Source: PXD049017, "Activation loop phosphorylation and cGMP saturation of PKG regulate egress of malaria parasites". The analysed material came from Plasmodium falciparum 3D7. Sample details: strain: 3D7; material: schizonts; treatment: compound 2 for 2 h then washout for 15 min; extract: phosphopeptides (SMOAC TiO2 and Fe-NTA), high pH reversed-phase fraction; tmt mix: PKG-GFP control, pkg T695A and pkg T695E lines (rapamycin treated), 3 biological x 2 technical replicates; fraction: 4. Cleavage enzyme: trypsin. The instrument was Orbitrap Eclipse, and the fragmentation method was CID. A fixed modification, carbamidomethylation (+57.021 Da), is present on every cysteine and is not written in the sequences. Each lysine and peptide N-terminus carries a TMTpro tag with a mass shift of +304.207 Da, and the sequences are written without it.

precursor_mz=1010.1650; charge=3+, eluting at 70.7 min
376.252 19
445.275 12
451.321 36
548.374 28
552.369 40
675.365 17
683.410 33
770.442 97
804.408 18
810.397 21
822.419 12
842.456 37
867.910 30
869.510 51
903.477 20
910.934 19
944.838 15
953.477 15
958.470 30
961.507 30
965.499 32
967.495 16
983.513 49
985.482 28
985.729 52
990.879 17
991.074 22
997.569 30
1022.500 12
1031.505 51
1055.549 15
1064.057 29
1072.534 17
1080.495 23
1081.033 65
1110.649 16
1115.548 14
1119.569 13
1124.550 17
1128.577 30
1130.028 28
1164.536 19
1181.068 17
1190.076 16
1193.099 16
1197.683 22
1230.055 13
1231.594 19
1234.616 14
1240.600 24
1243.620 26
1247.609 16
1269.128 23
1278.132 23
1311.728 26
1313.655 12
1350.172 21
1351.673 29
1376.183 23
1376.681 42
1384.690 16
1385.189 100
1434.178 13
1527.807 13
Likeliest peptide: AS[+79.9663]TEEVSQERSENSIQVSMTK
Probability correct: 0.75
Other candidates: AST[+79.9663]EEVSQERSENSIQVSMTK (prob. 0.20)
Protein's organism: Plasmodium falciparum
Measured neutral mass: 3027.473 Da
Fragment ions (best match):
  770.442 y(4)
  1081.033 b(17)-H3PO4(2+)
  869.510 y(5)
  1031.505 b(16)-H3PO4(2+)
  552.369 y(2)
  842.456 y(12)(2+)
  451.321 y(1)
  683.410 y(3)
  1128.577 y(17)(2+)
  997.569 y(6)
  1064.057 y(16)(2+)
  1130.028 b(17)(2+)
  1311.728 y(9)
  1243.620 y(19)(2+)
  1240.600 b(20)-H3PO4(2+)
  1278.132 y(20)-H3PO4(2+)
  1080.495 b(16)(2+)
  1197.683 y(8)
  810.397 b(12)-H3PO4(2+)
  903.477 b(6)-H3PO4
  1164.536 b(18)-H2O(2+)
  910.934 b(14)-H3PO4(2+)
  376.252 b(1)
  804.408 b(5)-H3PO4
  675.365 b(4)-H3PO4
  1124.550 b(18)-H3PO4(2+)
  1193.099 y(18)(2+)
  1190.076 b(19)-H3PO4(2+)
  1247.609 b(9)-H3PO4
  1110.649 y(7)
  1055.549 y(16)-NH3(2+)
  1234.616 y(19)-H2O(2+)
  1527.807 y(11)
  1230.055 b(19)-H2O(2+)
  1119.569 y(17)-H2O(2+)
  445.275 b(2)-H3PO4